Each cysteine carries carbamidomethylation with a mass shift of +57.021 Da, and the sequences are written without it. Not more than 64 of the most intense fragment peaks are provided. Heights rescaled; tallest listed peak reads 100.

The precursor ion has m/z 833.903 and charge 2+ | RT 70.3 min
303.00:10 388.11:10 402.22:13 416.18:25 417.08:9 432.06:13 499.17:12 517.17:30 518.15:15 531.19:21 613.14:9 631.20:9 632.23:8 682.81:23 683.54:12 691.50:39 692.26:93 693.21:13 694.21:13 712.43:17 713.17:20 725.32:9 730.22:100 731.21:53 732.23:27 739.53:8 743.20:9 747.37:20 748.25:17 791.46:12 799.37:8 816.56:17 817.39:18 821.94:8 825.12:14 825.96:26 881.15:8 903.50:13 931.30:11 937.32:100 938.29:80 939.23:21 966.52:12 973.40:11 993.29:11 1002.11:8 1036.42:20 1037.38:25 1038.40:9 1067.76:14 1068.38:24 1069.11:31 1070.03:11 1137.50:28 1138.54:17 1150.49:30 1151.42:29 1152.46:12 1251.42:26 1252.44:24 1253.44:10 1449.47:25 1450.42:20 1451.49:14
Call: (ac)-MEITNVNEYEAIAK 0.99
Monoisotopic mass: 1665.7920 Da; Bonds covered: 10 of 13; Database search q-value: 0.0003; Residues the ladder does not order: N7-E8, A11-I12, A13-K14
What each peak is: 730.22 is b6, 937.32 is y8, 731.21 is b6 iso1, 517.17 is b4, 1150.49 is y10, 1251.42 is y11, 1449.47 is b12, 416.18 is b3, 1252.44 is y11 iso1, 682.81 is y12^2, 531.19 is y5, 1036.42 is y9, 1450.42 is b12 iso1, 747.37 is y13^2, 713.17 is b6-NH3, 402.22 is y4, 499.17 is b4-H2O, 973.40 is b8, 303.00 is b2, 388.11 is a3, 417.08 is b3 iso1, 631.20 is b5, 613.14 is b5-H2O

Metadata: Proteins were cut into peptides with trypsin. Fragmentation = CID. Fragment masses are of low resolution, good to about 0.5 m/z.